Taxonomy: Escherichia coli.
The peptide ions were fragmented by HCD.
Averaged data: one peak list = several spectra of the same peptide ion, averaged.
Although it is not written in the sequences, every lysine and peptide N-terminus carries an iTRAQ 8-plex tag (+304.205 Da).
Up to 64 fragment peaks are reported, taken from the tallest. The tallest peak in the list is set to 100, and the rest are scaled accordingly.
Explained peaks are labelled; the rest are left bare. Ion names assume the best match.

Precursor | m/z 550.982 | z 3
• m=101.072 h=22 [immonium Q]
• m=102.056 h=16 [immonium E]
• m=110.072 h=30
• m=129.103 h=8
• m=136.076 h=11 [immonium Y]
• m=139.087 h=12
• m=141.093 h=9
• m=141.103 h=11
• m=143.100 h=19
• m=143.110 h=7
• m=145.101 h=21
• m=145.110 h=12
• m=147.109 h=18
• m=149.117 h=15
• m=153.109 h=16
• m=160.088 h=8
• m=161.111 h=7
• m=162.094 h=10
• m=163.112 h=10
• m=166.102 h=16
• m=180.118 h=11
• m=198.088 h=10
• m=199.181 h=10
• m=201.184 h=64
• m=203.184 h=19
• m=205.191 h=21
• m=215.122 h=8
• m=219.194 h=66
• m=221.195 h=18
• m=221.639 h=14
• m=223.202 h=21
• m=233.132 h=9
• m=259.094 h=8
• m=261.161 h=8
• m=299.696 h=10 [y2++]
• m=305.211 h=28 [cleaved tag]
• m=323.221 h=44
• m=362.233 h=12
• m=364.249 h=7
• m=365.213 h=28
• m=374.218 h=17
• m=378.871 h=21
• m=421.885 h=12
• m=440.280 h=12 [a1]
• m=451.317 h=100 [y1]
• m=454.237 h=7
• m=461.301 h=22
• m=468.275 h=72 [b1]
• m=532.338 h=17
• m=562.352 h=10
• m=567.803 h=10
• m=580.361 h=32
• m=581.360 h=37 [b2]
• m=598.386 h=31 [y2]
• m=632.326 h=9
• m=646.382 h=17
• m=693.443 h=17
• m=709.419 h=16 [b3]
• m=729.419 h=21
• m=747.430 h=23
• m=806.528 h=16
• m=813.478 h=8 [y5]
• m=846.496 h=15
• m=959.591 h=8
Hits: {"YLQEGGTFK": 0.99}
PTMs: only the fixed ones
Formula: C62[13C]14H119N17[15N]2O21
Theoretical neutral mass: 1649.9238 Da
Cleavages seen: 6 of 8